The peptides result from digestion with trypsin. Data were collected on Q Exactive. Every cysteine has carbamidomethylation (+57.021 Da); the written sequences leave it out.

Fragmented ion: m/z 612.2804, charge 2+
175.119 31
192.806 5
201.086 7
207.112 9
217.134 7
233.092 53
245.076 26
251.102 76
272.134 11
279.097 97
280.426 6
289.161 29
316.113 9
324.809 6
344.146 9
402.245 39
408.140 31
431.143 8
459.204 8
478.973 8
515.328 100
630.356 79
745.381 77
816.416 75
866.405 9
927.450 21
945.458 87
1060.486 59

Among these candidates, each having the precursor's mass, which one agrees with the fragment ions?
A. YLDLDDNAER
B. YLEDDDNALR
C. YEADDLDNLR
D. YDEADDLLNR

Answer: D

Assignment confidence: near certain
Matched peaks: y(1) (175.119), internal-EA (201.086), internal-DE (245.076), a(2) (251.102), y(2)-NH3 (272.134), b(2) (279.097), y(2) (289.161), internal-DEA (316.113), internal-DDL (344.146), y(3) (402.245), b(3) (408.140), y(4) (515.328), y(5) (630.356), y(6) (745.381), y(7) (816.416), y(8)-H2O (927.450), y(8) (945.458), y(9) (1060.486)